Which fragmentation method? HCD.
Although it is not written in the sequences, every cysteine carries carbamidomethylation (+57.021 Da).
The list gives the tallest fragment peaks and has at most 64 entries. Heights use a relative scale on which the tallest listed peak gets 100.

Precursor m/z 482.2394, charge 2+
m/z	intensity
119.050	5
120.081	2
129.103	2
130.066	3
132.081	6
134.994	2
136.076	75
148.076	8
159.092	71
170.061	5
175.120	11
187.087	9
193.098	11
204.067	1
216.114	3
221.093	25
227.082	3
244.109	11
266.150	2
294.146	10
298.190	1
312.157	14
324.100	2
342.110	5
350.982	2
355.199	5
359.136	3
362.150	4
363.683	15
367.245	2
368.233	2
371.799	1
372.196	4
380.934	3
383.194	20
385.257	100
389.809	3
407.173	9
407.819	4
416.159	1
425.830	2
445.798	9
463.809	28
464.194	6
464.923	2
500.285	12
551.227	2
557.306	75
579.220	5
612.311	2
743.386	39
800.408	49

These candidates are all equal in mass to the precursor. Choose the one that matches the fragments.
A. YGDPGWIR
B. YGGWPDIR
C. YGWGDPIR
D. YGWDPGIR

C
Looking at matched b and y ions, we get 6 for A, 7 for B, 11 for C and 7 for D.

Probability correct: 99%
Peak identities: 136.076 (Y immonium) | 159.092 (W immonium) | 175.120 (y1+) | 193.098 (a2+) | 216.114 (internal GW-CO) | 221.093 (b2+) | 244.109 (internal GW) | 359.136 (internal WGD) | 363.683 (y6-NH3++) | 367.245 (y3-H2O+) | 368.233 (y3-NH3+) | 372.196 (y6++) | 383.194 (internal GDPI) | 385.257 (y3+) | 407.173 (b3+) | 416.159 (internal GWGD) | 464.194 (b4+) | 500.285 (y4+) | 551.227 (a5+) | 557.306 (y5+) | 579.220 (b5+) | 743.386 (y6+) | 800.408 (y7+)